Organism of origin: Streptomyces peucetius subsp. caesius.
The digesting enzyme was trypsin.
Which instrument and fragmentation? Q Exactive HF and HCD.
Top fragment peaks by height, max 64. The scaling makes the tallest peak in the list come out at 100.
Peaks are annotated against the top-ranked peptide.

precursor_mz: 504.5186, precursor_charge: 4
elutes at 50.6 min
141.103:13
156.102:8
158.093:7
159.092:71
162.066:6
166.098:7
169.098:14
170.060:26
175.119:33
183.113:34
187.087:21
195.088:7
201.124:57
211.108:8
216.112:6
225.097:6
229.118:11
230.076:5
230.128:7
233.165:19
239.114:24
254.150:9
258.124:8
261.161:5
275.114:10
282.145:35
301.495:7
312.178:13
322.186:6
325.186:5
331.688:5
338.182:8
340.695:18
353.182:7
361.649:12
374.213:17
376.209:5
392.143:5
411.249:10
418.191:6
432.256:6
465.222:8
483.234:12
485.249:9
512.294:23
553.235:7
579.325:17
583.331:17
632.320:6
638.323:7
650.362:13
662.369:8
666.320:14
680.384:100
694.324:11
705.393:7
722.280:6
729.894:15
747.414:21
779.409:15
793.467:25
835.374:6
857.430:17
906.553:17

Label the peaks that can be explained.
  680.384 y6
  159.092 imm. W
  201.124 a2
  282.145 b3-H2O
  175.119 y1
  793.467 y7
  512.294 y4
  340.695 y6^2
  906.553 y8
  583.331 y5
  729.894 y14^2
  169.098 int(PA)
  312.178 y2
  141.103 int(PA-CO)
  229.118 b2
  411.249 y3
  258.124 int(AW)
  211.108 b2-H2O
  662.369 y6-H2O
  338.182 int(SHL)
  230.128 int(AW-CO)
  353.182 b4-H2O
  158.093 y1-NH3
  225.097 int(SH)
  331.688 y6-H2O^2
  230.076 int(GGD)

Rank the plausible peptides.
- EVAAWGGDVSHLLPATVHR (very strong, 99%)

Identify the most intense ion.
mz=680.384; ion=y6; description=the last 6 residues (PATVHR), charge 1+